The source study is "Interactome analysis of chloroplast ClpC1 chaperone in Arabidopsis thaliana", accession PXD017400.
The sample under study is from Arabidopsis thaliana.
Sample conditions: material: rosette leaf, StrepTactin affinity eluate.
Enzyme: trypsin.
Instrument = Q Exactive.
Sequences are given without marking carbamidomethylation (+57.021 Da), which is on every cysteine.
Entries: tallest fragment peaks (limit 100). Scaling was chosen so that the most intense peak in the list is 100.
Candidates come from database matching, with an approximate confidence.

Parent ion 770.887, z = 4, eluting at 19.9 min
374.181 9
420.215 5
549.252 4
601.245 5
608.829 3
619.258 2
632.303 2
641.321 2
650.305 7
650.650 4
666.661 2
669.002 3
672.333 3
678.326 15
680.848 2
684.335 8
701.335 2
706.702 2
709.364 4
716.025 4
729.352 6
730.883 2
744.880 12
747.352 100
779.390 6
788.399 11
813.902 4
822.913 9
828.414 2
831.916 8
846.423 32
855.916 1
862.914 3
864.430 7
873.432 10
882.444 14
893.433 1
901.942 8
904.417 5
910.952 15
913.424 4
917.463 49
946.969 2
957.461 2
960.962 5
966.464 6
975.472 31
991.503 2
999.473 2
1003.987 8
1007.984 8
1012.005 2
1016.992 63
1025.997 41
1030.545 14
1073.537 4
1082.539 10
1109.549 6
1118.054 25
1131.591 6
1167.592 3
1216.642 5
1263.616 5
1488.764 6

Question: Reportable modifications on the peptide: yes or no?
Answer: Modifications to report: none.

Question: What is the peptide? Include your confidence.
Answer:
1) PKPVVNHNTTQGSGASSTGETLAVPTEASDK (high)

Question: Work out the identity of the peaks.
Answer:
- y7, 747.352
- b21-H2O^2+, 1016.992
- y9, 917.463
- b21^2+, 1025.997
- y8, 846.423
- b20^2+, 975.472
- b23^2+, 1118.054
- b19^2+, 910.952
- b18^2+, 882.444
- y10, 1030.545
- b15^2+, 744.880
- b16^2+, 788.399
- b18-H2O^2+, 873.432
- b22^2+, 1082.539
- b17-H2O^2+, 822.913
- y7^2+, 374.181
- b21^3+, 684.335
- b19-H2O^2+, 901.942
- b17^2+, 831.916
- y6, 650.305
- y11, 1131.591
- b16-H2O^2+, 779.390
- b15, 1488.764
- b20-H2O^2+, 966.464
- b23-NH3^2+, 1109.549
- y7-H2O, 729.352
- internal PTEASD, 601.245
- y4, 420.215
- b11, 1216.642
- b14^2+, 709.364
- b22-H2O^2+, 1073.537
- b20^3+, 650.650
- y5, 549.252
- b11^2+, 608.829
- b13-NH3^2+, 672.333
- b24^2+, 1167.592
- y14-NH3^2+, 701.335
- b13^2+, 680.848
- y8-H2O, 828.414

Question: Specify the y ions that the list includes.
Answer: y4, y5, y6, y7, y8, y9, y10 and y11.

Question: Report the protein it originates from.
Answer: Flocculation protein (DUF1296) (At3g07660, Q0WUY5), residues 310 to 340 (other genes whose proteins hold it: 2).

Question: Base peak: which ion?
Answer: m/z 747.352 represents y7, namely the last 7 residues (PTEASDK), charge 1+.

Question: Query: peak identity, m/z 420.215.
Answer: Ion y4 is the peak at m/z 420.215: the last 4 residues (ASDK), charge 1+.